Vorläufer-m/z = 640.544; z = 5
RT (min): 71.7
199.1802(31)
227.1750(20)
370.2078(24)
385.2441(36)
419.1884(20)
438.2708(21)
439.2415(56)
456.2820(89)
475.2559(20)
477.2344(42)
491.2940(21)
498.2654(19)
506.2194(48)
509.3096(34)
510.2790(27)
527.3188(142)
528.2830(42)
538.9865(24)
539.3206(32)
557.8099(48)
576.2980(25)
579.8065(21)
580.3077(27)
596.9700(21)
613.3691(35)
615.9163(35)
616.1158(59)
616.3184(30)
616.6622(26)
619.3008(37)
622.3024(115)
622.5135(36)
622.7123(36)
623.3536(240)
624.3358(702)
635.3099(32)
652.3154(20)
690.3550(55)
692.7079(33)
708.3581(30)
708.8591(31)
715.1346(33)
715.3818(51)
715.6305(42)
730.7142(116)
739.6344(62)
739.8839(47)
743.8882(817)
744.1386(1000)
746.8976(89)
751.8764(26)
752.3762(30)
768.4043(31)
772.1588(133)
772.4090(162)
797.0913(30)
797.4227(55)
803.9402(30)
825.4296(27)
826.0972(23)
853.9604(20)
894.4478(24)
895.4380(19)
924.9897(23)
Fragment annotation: 576.2980: y10²⁺ | 690.3550: y12²⁺ +EV | 746.8976: y13²⁺ +L | 498.2654: y13³⁺ | 616.6622: y16³⁺ +NQI | 730.7142: y19³⁺ +DQV | 768.4043: y20³⁺ +I | 825.4296: y22³⁺ +GN | 227.1750: b2 +IL | 797.4227: b15²⁺ | 853.9604: b16²⁺ +I | 199.1802: a2
Suggested sequence: ILDGRVAGNIDQVNQILEVGSRQEGARKY
Estimated confidence: fairly high, 90%
Theoretical neutral mass: 3197.6905 Da
Intensity explained: 10%
Bonds covered: 9 of 28
From protein: COP9 signalosome complex subunit 2 (CHLRE_01g030800v5, A0A2K3E6P1)
Taxon: Chlamydomonas reinhardtii
Precursor neutral mass: 3197.684 Da

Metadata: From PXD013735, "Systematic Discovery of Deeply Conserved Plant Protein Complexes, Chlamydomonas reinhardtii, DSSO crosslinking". Organism: Chlamydomonas reinhardtii. The sample: run type: fraction series; strain: UTEX 90; material: whole-cell native extract; treatment: DSSO crosslinking (0.5 mM, 1 hour); extract: size exclusion chromatography fraction of native extract; fraction: SEC fraction 14. Digestion: chymotrypsin. Spectra from Orbitrap Fusion Lumos, fragmentation method CID.